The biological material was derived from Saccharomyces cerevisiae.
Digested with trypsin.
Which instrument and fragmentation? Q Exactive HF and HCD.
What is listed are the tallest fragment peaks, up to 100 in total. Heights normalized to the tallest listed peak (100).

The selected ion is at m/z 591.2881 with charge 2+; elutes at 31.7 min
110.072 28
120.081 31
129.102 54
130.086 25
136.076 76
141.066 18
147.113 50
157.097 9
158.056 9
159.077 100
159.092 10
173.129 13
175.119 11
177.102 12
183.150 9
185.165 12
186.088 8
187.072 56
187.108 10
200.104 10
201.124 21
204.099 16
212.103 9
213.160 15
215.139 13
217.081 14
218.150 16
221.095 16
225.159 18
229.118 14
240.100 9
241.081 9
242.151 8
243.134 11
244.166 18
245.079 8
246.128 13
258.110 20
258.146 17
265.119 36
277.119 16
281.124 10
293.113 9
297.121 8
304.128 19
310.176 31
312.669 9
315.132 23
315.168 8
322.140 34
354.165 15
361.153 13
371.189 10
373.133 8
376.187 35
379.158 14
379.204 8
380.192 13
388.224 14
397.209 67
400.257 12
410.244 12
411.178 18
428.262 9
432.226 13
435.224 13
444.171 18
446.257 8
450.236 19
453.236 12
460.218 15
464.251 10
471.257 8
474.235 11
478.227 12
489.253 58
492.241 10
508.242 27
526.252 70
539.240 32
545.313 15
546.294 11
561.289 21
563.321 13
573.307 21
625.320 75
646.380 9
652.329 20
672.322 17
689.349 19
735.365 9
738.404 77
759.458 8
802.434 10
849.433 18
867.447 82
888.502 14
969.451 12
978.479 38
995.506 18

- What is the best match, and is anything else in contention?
  DAQELVESYK, probability 99%

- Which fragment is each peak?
  147.11 → y1
310.18 → y2
397.21 → y3
526.25 → y4
625.32 → y5
738.40 → y6
867.45 → y7
995.51 → y8
187.07 → b2
315.13 → b3
444.17 → b4
129.10 → y1-H2O
130.09 → y1-NH3
508.24 → y4-H2O
849.43 → y7-H2O
978.48 → y8-NH3
489.25 → y8-H2O²⁺
297.12 → b3-H2O
159.08 → a2
185.17 → LV-CO internal
200.10 → AQ internal
201.12 → VE-CO internal
213.16 → LV internal
215.14 → EL-CO internal
217.08 → ES internal
229.12 → VE internal
240.10 → QE-H2O internal
243.13 → EL internal
258.11 → QE internal
136.08 → imm. Y

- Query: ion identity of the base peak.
  The ion observed at m/z 159.077 is a2. It represents the first 2 residues (DA), charge 1+, minus CO.

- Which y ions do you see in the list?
  y1, y2, y3, y4, y5, y6, y7 and y8.